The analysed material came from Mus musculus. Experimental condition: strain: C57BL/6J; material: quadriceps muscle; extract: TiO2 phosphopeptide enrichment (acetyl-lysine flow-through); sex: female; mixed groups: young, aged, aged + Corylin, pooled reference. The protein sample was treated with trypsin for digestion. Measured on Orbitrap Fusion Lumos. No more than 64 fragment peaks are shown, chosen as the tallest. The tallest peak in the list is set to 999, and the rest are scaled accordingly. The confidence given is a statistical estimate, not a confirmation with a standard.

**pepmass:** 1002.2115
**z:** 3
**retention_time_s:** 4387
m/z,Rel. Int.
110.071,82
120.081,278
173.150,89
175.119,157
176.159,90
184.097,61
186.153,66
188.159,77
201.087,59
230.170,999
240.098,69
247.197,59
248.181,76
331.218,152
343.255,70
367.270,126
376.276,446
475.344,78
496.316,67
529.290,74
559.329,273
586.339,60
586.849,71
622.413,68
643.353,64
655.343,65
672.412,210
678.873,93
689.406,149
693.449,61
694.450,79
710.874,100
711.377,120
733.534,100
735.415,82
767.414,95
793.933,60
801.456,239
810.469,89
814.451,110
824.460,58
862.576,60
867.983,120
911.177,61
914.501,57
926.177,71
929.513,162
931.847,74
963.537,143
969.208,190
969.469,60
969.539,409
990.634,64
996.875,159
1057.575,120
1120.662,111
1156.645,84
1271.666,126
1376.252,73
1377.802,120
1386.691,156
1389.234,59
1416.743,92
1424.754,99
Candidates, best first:
* [TMT6plex]-TK[Succinyl]LEQQVDDLEGSLEQEK[TMT6plex]K[TMT6plex] | fairly high
Elemental formula: C121[13C]12H221N28[15N]3O46
Precursor error: -3.1 ppm
Bond coverage: 13 of 18
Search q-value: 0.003
Precursor neutral mass: 3003.613 Da
Order not shown by the fragments: L10-E15
Fragment matches: 230.170 whole tag, 376.276 y1, 559.329 b2, 801.456 b4, 672.412 b3, 929.513 b5, 1386.691 b9, 331.218 b1, 367.270 y2^2, 1271.666 b8, 1057.575 b6, 733.534 y2, 1156.645 b7, 529.290 b6^2, 990.634 y4, 862.576 y3